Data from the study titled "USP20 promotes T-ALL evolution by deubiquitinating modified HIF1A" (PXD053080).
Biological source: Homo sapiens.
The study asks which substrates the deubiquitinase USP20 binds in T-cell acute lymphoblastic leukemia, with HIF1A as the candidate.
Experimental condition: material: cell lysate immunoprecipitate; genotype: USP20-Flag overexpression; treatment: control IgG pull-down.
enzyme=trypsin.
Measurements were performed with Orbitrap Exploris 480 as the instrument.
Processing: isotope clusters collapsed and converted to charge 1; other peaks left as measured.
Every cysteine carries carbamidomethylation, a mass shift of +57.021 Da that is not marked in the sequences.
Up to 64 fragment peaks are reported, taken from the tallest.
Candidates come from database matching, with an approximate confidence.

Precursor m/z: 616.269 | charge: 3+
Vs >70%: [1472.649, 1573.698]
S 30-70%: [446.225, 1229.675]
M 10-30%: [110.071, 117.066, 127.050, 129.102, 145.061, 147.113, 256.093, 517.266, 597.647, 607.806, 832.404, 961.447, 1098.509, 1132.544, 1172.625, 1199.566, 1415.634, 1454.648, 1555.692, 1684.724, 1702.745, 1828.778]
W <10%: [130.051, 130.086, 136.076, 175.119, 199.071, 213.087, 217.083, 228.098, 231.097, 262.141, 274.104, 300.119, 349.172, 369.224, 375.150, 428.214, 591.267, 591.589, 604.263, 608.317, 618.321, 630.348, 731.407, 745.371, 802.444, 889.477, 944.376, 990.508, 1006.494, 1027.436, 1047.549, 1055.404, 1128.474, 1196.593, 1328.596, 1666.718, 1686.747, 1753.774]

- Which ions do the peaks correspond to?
  110.071 = Imm-H, 117.066 = a2, 127.050 = b2-H2O, 129.102 = y1-H2O, 130.086 = y1-NH3, 145.061 = b2, 147.113 = y1, 199.071 = internal SE-H2O, 213.087 = internal ET-H2O, 217.083 = internal SE, 231.097 = internal ET, 256.093 = b3-H2O, 262.141 = y2, 274.104 = b3, 300.119 = internal PSD, 349.172 = y3, 375.150 = b4, 428.214 = y4-H2O, 446.225 = y4, 517.266 = y5, 630.348 = y6, 745.371 = y7, 832.404 = y8, 961.447 = y9, 1098.509 = y10, 1199.566 = y11, 1328.596 = y12, 1415.634 = y13, 1454.648 = y14-H2O, 1472.649 = y14, 1555.692 = y15-H2O, 1573.698 = y15, 1684.724 = y16-H2O, 1702.745 = y16

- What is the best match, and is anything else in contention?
  GSETGSETHESDLAPSDK
Probability: 0.99
Other possibilities: none